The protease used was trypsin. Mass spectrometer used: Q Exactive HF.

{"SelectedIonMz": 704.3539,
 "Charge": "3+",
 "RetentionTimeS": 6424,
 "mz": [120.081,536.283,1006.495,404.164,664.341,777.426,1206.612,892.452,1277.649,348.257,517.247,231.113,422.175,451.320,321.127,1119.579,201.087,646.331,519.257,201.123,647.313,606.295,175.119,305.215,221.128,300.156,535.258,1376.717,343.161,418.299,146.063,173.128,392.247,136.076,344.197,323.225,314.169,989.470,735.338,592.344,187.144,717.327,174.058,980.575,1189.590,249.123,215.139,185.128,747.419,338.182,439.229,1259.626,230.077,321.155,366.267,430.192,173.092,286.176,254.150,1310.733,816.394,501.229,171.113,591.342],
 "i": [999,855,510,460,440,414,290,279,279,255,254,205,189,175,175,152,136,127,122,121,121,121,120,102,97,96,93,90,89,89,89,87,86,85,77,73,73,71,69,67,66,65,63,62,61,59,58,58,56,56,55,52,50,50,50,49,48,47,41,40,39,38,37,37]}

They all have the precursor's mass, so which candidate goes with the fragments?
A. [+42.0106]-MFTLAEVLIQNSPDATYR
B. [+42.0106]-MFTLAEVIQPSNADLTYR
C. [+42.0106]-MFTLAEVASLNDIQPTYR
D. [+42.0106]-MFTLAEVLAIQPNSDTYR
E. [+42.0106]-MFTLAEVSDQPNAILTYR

C - [+42.0106]-MFTLAEVASLNDIQPTYR.

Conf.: very high
Peak labels: 175.119 y1, 338.182 y2, 439.229 y3, 536.283 y4, 664.341 y5, 777.426 y6, 892.452 y7, 1006.495 y8, 1119.579 y9, 1206.612 y10, 1277.649 y11, 1376.717 y12, 174.058 b1, 321.127 b2, 422.175 b3, 535.258 b4, 606.295 b5, 735.338 b6, 321.155 y2-NH3, 519.257 y4-NH3, 646.331 y5-H2O, 647.313 y5-NH3, 989.470 y8-NH3, 1189.590 y10-NH3, 404.164 b3-H2O, 517.247 b4-H2O, 717.327 b6-H2O, 816.394 b7-H2O, 146.063 a1, 171.113 internal VA, 173.092 internal AE-CO, 173.128 internal SL-CO, 185.128 internal LA, 187.144 internal TL-CO, 201.087 internal AE, 201.123 internal SL, 215.139 internal TL, 221.128 internal FT-CO, 230.077 internal ND, 231.113 internal FT-H2O, 249.123 internal FT, 286.176 internal TLA, 300.156 internal AEV, 314.169 internal LAE, 343.161 internal LND, 430.192 internal SLND, 120.081 imm F, 136.076 imm Y